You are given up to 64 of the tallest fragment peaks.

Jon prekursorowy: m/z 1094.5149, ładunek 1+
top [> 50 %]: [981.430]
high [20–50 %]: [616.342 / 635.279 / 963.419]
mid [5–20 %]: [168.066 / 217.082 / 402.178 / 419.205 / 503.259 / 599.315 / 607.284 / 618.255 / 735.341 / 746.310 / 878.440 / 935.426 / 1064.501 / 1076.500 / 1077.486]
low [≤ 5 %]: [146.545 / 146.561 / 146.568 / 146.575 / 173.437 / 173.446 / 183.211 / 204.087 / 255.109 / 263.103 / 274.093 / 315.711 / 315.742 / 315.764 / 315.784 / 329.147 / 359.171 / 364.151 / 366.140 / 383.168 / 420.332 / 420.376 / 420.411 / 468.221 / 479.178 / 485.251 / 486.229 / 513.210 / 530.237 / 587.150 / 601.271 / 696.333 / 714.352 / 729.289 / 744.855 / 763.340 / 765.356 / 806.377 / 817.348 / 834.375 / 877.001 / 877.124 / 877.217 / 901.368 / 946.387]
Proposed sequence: SEFDRQAEI, 0.99
Error: +3.3 ppm; Cleavages seen: 7 of 8; Protein match: Endophilin-B1 (SH3GLB1, Q9Y371); Protein positions: 200-208; Species: Homo sapiens; Precursor neutral mass: 1093.508 Da
What each peak is: y5 = 616.342, y7 = 878.440, b2 = 217.082, b3 = 364.151, b4 = 479.178, b5 = 635.279, b6 = 763.340, b7 = 834.375, b8 = 963.419, y5-NH3 = 599.315, b5-NH3 = 618.255, b6-NH3 = 746.310, b7-NH3 = 817.348, b8-NH3 = 946.387, a5 = 607.284, a6 = 735.341, a7 = 806.377, a8 = 935.426, prec-H2O = 1076.500, prec-NH3 = 1077.486, internal FD = 263.103, internal QAE = 329.147, internal FDR = 419.205, internal RQAE = 485.251

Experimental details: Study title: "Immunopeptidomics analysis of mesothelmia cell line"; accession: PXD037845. The sample was obtained from Homo sapiens. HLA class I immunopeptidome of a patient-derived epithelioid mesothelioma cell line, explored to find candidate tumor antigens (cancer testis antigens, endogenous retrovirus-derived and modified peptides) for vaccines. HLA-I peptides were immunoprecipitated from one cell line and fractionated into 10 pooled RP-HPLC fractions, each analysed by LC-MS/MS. A protease was not used on the sample before the peptides were measured. The experiment used Orbitrap Fusion as its mass spectrometer.